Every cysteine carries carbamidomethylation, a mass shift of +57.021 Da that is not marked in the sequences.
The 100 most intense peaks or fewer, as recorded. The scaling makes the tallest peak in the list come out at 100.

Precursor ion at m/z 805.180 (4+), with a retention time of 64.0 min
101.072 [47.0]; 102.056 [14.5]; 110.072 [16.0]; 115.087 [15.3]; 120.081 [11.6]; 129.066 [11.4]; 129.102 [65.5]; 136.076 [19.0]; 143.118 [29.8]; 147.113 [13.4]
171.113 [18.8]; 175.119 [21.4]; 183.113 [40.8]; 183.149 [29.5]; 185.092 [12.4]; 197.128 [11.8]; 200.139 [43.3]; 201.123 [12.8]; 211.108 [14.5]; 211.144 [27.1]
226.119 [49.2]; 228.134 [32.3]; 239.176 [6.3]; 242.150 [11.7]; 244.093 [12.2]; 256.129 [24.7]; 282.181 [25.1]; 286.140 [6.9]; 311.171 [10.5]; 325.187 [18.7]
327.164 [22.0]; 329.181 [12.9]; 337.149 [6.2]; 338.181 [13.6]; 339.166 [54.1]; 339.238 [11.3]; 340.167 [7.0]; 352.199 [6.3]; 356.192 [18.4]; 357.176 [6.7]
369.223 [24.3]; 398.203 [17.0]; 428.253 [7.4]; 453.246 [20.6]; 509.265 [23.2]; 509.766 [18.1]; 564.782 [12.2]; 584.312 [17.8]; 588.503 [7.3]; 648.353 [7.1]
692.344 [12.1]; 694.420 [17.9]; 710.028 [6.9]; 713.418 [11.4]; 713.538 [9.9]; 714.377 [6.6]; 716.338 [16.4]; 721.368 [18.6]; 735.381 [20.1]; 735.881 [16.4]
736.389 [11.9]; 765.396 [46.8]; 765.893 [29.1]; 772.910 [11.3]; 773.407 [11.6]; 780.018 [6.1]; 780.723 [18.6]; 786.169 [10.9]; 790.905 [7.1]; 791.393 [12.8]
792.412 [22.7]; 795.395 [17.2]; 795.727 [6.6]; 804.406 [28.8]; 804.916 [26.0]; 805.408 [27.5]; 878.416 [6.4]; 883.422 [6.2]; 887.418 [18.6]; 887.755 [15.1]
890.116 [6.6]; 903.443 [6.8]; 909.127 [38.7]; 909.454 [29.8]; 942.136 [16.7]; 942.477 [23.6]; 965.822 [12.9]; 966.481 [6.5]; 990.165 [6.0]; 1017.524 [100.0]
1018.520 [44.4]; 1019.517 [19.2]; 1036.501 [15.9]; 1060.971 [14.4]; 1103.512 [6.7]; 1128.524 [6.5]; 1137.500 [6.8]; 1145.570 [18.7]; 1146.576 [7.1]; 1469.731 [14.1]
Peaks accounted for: {"175.119": "y1", "369.223": "y3", "584.312": "y5", "721.368": "y6", "792.412": "y7", "1017.524": "y9", "509.265": "y9^2+", "1145.570": "y10", "1469.731": "y13", "735.381": "y13^2+", "772.910": "y27^4+", "228.134": "b2", "356.192": "b3", "352.199": "y3-NH3", "903.443": "y8-NH3", "564.782": "y10-NH3^2+", "790.905": "y14-NH3^2+", "211.108": "b2-NH3", "338.181": "b3-H2O", "339.166": "b3-NH3", "1036.501": "b9-H2O", "101.072": "a1", "200.139": "a2", "325.187": "int VQP", "339.238": "int PLK", "453.246": "int QVQP", "694.420": "int PLKQVQ", "102.056": "immonium E", "110.072": "immonium H", "340.167": "b3-NH3 M+1", "509.766": "y9^2+ M+1", "735.881": "y13^2+ M+1", "736.389": "y13^2+ M+2", "1018.520": "y9 M+1", "1019.517": "y9 M+2", "1146.576": "y10 M+1"}
Candidates: {"QVQLQQEAEPLKQVQPQVQPQAHSQPPR via the M+1 peak": "90%"}
Elemental formula: C139H226N44O44
Explained intensity: 42%
Backbone bonds with an ion: 11 of 27
Protein match: Cip1-interacting zinc finger protein (CIZ1, Q9ULV3)
Protein positions: 390-417
Precursor neutral mass: 3216.691 Da (M+1 peak)

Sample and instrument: Origin (species): Homo sapiens. The proteins underwent trypsin digestion. Fragment ions were generated by HCD.